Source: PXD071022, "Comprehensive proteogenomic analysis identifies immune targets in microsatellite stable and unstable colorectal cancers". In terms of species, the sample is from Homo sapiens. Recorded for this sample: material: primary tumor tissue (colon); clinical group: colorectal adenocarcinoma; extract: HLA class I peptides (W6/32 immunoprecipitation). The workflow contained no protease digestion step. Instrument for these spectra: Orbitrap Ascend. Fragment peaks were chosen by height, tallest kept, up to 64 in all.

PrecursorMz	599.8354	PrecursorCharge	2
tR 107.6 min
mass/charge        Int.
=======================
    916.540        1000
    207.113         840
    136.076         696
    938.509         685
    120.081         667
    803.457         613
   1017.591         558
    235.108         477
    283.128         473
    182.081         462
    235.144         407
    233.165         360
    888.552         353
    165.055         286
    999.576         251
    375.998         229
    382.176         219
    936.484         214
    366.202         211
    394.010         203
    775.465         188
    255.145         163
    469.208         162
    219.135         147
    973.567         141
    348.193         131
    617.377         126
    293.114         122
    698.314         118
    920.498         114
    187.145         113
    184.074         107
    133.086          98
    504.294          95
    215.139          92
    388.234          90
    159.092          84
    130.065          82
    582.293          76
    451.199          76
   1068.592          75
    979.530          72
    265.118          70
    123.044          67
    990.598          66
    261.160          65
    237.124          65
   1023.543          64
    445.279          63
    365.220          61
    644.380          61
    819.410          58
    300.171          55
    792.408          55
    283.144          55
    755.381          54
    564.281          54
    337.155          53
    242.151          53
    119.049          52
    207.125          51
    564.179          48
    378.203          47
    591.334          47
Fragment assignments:
182.081 → y1 +Y
283.128 → y2 +T
582.293 → y4 +WL
938.509 → y7 +SRI
261.160 → b2 +FI
348.193 → b3 +S
504.294 → b4 +R
617.377 → b5 +I
803.457 → b6 +W
916.540 → b7 +L
1017.591 → b8 +T
265.118 → y2-H2O
378.203 → y3-H2O
564.281 → y4-H2O
920.498 → y7-H2O
999.576 → b8-H2O
233.165 → a2
775.465 → a6
888.552 → a7
187.145 → int LT-CO
215.139 → int LT
300.171 → int IW
120.081 → Imm-F
136.076 → Imm-Y
159.092 → Imm-W
Suggested sequence: FISRIWLTY [99%]
Molecular formula: C60H87N13O13
Intensity explained: 57%
Bond coverage: 7 of 8